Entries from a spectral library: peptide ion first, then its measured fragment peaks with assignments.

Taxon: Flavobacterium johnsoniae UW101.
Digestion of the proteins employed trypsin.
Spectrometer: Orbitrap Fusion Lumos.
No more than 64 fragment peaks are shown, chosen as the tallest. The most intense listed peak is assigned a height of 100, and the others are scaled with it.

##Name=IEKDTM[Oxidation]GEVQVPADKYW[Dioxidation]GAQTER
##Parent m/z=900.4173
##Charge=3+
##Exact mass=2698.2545
Mass,RA,ion
156.470,7.6,
161.914,5.5,
175.118,17.0,y1+
182.478,5.6,
189.625,6.8,
194.150,8.3,
215.138,18.3,a2+
225.545,7.9,
226.117,7.3,
228.133,10.1,int. VQ
240.133,18.7,
243.133,7.7,b2+
244.128,22.9,int. KD
278.416,6.7,
284.123,15.0,int. PAD
353.655,7.4,
393.562,7.5,
412.217,15.4,int. PADK
486.252,11.0,b4+
531.963,6.5,
575.276,11.5,int. PADKY
604.303,9.8,y5+
661.323,100.0,y6+
678.268,10.1,
727.337,11.5,y12++
778.338,7.3,
793.346,8.2,int. PADKYW[Dioxidation]
856.402,11.1,b8-CH4SO+
876.559,7.3,
879.391,40.8,y7+
891.890,8.3,
920.391,8.4,b8+
1021.498,7.4,
1042.452,32.7,y8+
1083.543,8.6,
1147.512,9.1,b10+
1170.546,24.0,y9+
1285.565,12.5,y10+
1356.614,10.0,y11+
1453.659,75.2,y12+
1552.726,15.0,y13+
Certainty: 0.90

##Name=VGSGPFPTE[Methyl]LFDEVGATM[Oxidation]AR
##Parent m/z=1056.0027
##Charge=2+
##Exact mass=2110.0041
Mass,RA,ion
172.107,4.9,
175.117,7.3,y1+
181.096,4.0,
199.106,5.1,
217.132,18.7,
224.101,6.6,int. SGP-H2O
242.112,6.8,int. SGP
245.127,8.3,
246.154,4.0,y2+
259.141,3.8,
262.153,3.6,
274.153,5.3,
283.138,3.8,b4-H2O+
302.148,9.2,int. GPF
303.176,13.9,
324.153,13.8,int. PTE[Methyl]-H2O
342.164,13.5,int. PTE[Methyl]
346.174,3.7,int. FPT
361.184,5.2,
371.169,5.5,
385.184,7.0,
387.196,9.4,
395.190,3.8,
400.195,6.5,
403.194,6.9,
418.206,4.8,
427.253,3.9,
428.190,8.5,
430.238,4.4,y4-CH4SO+
446.201,6.3,
455.247,6.5,int. PTE[Methyl]L
472.252,5.2,
482.236,3.8,
494.236,3.7,y4+
499.263,8.2,
500.250,4.0,
517.274,8.7,
527.258,12.1,b6-H2O+
558.295,17.7,y6-CH4SO+
622.294,14.0,y6+
657.364,14.4,y7-CH4SO+
717.341,4.5,int. PTE[Methyl]LFD
721.361,8.3,y7+
746.416,4.9,
768.396,3.9,
786.406,33.9,y8-CH4SO+
850.403,15.4,y8+
901.432,21.8,y9-CH4SO+
965.430,13.4,y9+
1048.500,42.0,y10-CH4SO+
1112.497,21.4,y10+
1143.594,3.7,
1161.583,37.8,y11-CH4SO+
1225.580,14.5,y11+
1304.639,22.1,y12-CH4SO+
1368.637,8.4,y12+
1405.688,17.3,y13-CH4SO+
1458.714,5.2,
1469.685,5.7,y13+
1484.728,9.1,
1502.738,100.0,y14-CH4SO+
1566.736,20.6,y14+
1649.804,7.1,y15-CH4SO+
1650.808,7.9,y15-CH4SO+ M+1
Certainty: 0.90

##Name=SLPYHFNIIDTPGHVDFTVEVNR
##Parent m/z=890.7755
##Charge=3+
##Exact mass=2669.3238
Mass,RA,ion
167.092,5.8,
173.128,31.8,a2+
175.118,12.9,y1+
178.209,6.0,
201.122,6.6,b2+
209.139,9.3,
228.133,6.4,int. NI
233.127,12.0,int. PY-CO
257.138,7.7,int. HF-CO
261.123,6.9,int. PY
262.117,20.0,int. FN
264.144,8.1,
272.134,7.1,y2-NH3+
285.133,14.7,int. HF
292.139,16.2,int. PGH
298.175,5.4,b3+
301.129,7.2,int. YH
330.165,5.0,int. IDT
375.200,6.2,int. FNI
388.229,15.2,y3+
391.207,7.8,int. PGHV
398.181,17.7,int. PYH
399.177,10.9,int. HFN
476.190,7.7,
484.265,6.0,
506.233,7.6,int. PGHVD
512.259,10.9,int. HFNI
517.269,7.2,y4+
545.248,7.3,int. PYHF
608.306,13.4,y10++
616.338,11.9,y5+
659.291,14.0,int. PYHFN
682.839,5.0,
685.344,12.7,y12++
717.383,23.5,y6+
735.863,6.0,y13++
736.366,10.4,y13++ M+1
737.701,5.1,
744.378,6.3,
772.372,12.3,int. PYHFNI
784.381,5.0,y14-H2O++
804.390,6.6,
850.425,6.6,
864.452,62.1,y7+
885.454,7.6,
962.453,9.0,y8-NH3+
972.492,7.1,b8+
979.479,100.0,y8+
995.487,6.2,
1000.485,10.8,
1078.546,62.1,y9+
1101.532,6.8,
1200.585,7.1,
1215.596,6.9,y10+
1216.607,11.2,
1255.598,7.9,y11-NH3+
1272.626,16.5,y11+
1352.661,5.0,y12-NH3+
1369.678,46.5,y12+
1470.729,9.5,y13+
1471.727,13.6,y13+ M+1
1472.708,5.4,
1585.744,13.0,y14+
1698.837,5.5,y15+
Certainty: 0.99